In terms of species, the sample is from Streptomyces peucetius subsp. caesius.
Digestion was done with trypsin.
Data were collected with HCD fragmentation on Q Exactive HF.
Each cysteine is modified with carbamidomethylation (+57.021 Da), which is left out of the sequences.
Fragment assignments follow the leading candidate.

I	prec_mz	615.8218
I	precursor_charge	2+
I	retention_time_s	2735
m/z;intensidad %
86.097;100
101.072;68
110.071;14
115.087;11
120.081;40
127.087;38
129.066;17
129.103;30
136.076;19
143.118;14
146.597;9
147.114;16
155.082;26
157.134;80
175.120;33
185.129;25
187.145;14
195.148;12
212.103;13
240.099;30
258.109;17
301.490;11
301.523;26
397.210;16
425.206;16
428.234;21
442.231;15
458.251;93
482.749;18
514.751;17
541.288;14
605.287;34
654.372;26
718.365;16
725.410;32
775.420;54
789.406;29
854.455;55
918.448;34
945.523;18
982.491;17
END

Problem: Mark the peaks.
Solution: y1 = 175.120, y3 = 458.251, y4 = 605.287, y5 = 718.365, y6 = 789.406, y7 = 918.448, b2 = 185.129, b4 = 442.231, y4-CH4SO = 541.288, y5-CH4SO = 654.372, y6-CH4SO = 725.410, y7-CH4SO = 854.455, y8-H2O++ = 514.751, b4-NH3 = 425.206, a2 = 157.134, internal QE-H2O = 240.099, internal QE = 258.109, Imm-L/I = 86.097, Imm-Q = 101.072

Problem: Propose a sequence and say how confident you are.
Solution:
1) ALQEALM[Oxidation]PWR | near certain